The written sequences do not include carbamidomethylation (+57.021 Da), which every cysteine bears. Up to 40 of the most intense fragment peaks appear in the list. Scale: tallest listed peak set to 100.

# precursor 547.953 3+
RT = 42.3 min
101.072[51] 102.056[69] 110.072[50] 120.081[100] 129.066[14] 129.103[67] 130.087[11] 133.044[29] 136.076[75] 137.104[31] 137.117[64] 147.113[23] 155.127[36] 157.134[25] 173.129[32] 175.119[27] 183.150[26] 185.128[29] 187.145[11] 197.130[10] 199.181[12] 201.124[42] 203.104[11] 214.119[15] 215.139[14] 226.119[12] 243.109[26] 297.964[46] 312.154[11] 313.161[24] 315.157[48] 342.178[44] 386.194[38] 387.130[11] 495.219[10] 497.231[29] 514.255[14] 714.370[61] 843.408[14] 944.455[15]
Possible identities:
- VNQIGSVTESLQACK[+8.0142] - strong, 95%
Theoretical neutral mass: 1640.8283 Da | Observed mass: 1640.837 Da | Residues the ladder does not order: V1-N2, I4-V7, S10-L11
Fragment annotation: 155.127: y1, 315.157: y2, 386.194: y3, 514.255: y4, 714.370: y6, 843.408: y7, 944.455: y8, 214.119: b2, 342.178: b3, 137.117: y1-18, 497.231: y4-17, 101.072: imm(Q), 102.056: imm(E), 133.044: imm(C(cam))

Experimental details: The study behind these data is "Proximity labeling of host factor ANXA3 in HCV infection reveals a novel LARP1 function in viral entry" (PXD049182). Proteins were cut into peptides with trypsin. The peptide ions were fragmented by HCD; the mass spectrometer was Q Exactive.